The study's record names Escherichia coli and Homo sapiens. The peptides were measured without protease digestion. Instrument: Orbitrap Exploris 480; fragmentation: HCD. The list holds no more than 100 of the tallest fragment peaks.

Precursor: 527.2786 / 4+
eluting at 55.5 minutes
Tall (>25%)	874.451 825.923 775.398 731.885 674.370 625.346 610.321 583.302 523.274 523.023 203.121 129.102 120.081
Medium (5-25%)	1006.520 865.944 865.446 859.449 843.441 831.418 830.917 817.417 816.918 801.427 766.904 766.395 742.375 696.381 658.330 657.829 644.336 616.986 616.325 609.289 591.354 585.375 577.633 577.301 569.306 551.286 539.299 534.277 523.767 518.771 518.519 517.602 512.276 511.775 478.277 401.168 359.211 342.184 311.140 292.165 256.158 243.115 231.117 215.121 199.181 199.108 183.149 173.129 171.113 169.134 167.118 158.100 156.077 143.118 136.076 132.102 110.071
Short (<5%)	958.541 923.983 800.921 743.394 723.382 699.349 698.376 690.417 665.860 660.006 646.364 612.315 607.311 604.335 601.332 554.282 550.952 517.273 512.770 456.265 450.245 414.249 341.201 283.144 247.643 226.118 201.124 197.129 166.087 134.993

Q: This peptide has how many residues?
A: Length: 18 residues.

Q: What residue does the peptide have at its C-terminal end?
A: That is phenylalanine (F).

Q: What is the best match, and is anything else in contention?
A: KMVPTSDKGRFYAFGRVF
Reliability: 99%

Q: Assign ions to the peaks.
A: imm(F) 120.081 | imm(Y) 136.076 | y1 166.087 | internal VP-CO 169.134 | internal PT-CO 171.113 | internal VP 197.129 | internal PT 199.108 | internal MV-CO 203.121 | internal MV 231.117 | b2-NH3 243.115 | internal FY-CO 283.144 | internal FY 311.140 | b3-H2O 341.201 | b3-NH3 342.184 | b3 359.211 | internal PTSD 401.168 | b4 456.265 | y4 478.277 | y13+++ 517.273 | parent-NH3++++ 523.023 | parent-NH3++++ isotope 523.274 | b5-H2O 539.299 | y14+++ 550.952 | y15+++ 583.302 | y10++ 610.321 | y16+++ 616.325 | y5 625.346 | y17+++ 660.006 | y11-NH3++ 665.860 | y11++ 674.370 | y6 696.381 | y12++ 731.885 | y13-H2O++ 766.395 | y13++ 775.398 | y14-H2O++ 816.918 | y14-NH3++ 817.417 | y14++ 825.923 | y7 859.449 | y15-H2O++ 865.446 | y15-NH3++ 865.944 | y15++ 874.451 | y16++ 923.983 | y8 1006.520

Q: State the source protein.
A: Elongation factor 2 (EEF2, P13639, Homo sapiens), residues 400 to 417.

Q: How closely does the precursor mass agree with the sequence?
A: The calculated value is m/z 527.2793, and the resulting error is -1.3 ppm.